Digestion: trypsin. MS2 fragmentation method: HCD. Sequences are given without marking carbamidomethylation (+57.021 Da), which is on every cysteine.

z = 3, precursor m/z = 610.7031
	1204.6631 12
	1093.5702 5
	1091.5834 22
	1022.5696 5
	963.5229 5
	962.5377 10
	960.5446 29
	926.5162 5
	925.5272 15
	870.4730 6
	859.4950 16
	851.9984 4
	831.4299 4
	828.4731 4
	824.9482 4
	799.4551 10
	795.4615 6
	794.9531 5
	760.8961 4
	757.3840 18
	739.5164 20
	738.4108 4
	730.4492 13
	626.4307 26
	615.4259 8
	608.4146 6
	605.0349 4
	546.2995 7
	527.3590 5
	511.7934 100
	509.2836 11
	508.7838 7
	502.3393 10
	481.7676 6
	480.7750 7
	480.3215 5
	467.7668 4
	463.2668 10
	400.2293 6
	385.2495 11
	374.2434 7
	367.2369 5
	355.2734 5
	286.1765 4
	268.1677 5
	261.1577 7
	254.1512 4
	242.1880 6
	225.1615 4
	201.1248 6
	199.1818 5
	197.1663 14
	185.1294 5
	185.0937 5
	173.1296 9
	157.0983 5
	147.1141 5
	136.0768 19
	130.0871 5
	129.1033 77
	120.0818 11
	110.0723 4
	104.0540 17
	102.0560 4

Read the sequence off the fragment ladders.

The neutral mass calculated from the precursor m/z 610.7031 and charge 3+ is 1829.087 Da.

y ions: C-terminus first, starting mass water plus a proton (19.018):
y1 147.1141: +128.0963 = K
y2 261.1577: +114.0436 = N
y3 374.2434: +113.0857 = L/I
y4 502.3393: +128.0959 = K
y5 615.4259: +113.0866 = L/I
y6 730.4492: +115.0233 = D
y7 859.4950: +129.0458 = E
y8 960.5446: +101.0496 = T
y9 1091.5834: +131.0388 = M
y10 1204.6631: +113.0797 = L/I
End of the y ladder to MH+: 625.43 = an unassigned stretch

We read the b series from the N-terminus, starting from a proton (1.007):
b2 242.1880: +241.1807 = a gap that may be K + L/I (this step gives no order)
b3 355.2734: +113.0854 = L/I
b5 527.3590: +172.0856 = a gap that may be A + T (this step gives no order)
b6 626.4307: +99.0717 = V
b7 739.5164: +113.0857 = L/I

The steps fix [gap 241.1807]L[gap 172.0856]VLMTEDLKLNK, where a mass stands for residues that they leave open. L is written for L/I.

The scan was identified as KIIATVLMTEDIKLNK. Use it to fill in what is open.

- KI: calculated 241.179, observed 241.1807
- AT: calculated 172.085, observed 172.0856
The whole peptide comes to 1829.070 Da, against 1829.087 measured.

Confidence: 99%
Assigned peaks: 102.0560 = imm. E; 104.0540 = imm. M; 129.1033 = y1-H2O; 130.0871 = y1-NH3; 147.1141 = y1; 225.1615 = b2-NH3; 242.1880 = b2; 261.1577 = y2; 268.1677 = internal-IAT-H2O; 286.1765 = internal-IAT; 355.2734 = b3; 374.2434 = y3; 385.2495 = internal-IATV; 480.7750 = y8(2+); 502.3393 = y4; 527.3590 = b5; 546.2995 = y9(2+); 608.4146 = b6-H2O; 615.4259 = y5; 626.4307 = b6; 730.4492 = y6; 738.4108 = y13(2+); 739.5164 = b7; 794.9531 = y14(2+); 795.4615 = y14(2+) iso1; 859.4950 = y7; 960.5446 = y8; 1091.5834 = y9; 1204.6631 = y10